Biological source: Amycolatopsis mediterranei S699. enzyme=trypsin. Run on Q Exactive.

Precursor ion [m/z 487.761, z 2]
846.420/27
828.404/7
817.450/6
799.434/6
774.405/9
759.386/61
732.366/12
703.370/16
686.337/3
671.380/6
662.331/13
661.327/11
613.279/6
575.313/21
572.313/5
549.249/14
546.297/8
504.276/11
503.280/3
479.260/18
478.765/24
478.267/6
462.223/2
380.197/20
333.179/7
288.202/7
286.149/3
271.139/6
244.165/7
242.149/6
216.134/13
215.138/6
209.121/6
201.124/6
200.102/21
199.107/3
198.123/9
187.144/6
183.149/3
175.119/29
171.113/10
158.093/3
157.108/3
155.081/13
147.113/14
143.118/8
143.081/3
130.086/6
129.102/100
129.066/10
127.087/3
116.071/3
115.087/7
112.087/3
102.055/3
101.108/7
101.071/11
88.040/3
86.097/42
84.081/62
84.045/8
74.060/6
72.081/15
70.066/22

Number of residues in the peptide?
Residues: 9.

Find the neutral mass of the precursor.
Subtract 1.00728 from the m/z and multiply the result by 2: 973.507 Da.

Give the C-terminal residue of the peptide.
Lysine, symbol K.

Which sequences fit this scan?
KSPLSEADK
Chance of being right: 0.99

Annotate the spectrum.
70.066 is imm. P; 84.045 is imm. E-H2O; 84.081 is imm. K-NH3; 86.097 is imm. L/I; 88.040 is imm. D; 101.108 is a1; 102.055 is imm. E; 129.102 is y1-H2O; 130.086 is y1-NH3; 147.113 is y1; 198.123 is b2-H2O; 199.107 is b2-NH3; 216.134 is b2; 333.179 is y3; 380.197 is y7++; 462.223 is y4; 549.249 is y5; 613.279 is internal-PLSEAD; 662.331 is y6; 759.386 is y7; 828.404 is b8; 846.420 is y8

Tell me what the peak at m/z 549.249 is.
Peak m/z 549.249 -> y5: the last 5 residues (SEADK), charge 1+.

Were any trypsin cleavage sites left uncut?
Yes, 1: after K1.

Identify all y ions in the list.
y1, y3, y4, y5, y6, y7 and y8.

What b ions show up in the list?
b2 and b8.